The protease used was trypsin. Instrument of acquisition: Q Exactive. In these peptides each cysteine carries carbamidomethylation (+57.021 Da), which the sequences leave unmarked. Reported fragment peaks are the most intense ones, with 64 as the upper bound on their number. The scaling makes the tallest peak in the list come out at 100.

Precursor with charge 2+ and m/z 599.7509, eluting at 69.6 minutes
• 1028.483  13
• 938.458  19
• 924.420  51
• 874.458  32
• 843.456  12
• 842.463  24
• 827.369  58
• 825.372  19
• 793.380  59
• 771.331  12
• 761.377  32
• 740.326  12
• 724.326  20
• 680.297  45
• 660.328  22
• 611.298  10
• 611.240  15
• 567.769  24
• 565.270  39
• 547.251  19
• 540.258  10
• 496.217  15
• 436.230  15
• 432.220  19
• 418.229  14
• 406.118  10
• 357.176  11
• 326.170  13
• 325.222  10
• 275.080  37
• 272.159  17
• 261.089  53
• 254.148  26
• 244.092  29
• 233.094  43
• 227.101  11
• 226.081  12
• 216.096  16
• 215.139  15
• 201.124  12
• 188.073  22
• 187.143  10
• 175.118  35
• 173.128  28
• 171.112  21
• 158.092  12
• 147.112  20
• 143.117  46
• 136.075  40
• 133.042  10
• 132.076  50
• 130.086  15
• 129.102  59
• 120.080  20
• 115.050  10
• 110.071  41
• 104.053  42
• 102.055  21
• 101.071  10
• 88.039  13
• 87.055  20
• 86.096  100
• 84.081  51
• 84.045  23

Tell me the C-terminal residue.
R, that is, arginine.

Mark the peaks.
175.118: y1 +R, 436.230: y3 +NF, 565.270: y4 +E, 680.297: y5 +D, 793.380: y6 +L, 924.420: y7 +M, 275.080: b2 +NC, 406.118: b3 +M, 158.092: y1-NH3, 87.055: a1, 84.045: imm E-H2O, 86.096: imm L/I, 88.039: imm D, 102.055: imm E, 104.053: imm M, 120.080: imm F, 133.042: imm C(cam)

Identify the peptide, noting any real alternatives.
NCMLDENFR
Posterior probability: 99%

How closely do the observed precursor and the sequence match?
Error in ppm: -2.9 (calculated m/z 599.7526).

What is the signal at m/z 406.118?
m/z 406.118 is b3: the first 3 residues (NCM), charge 1+.

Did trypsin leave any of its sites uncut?
No missed cleavages.

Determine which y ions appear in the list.
y1, y3, y4, y5, y6 and y7.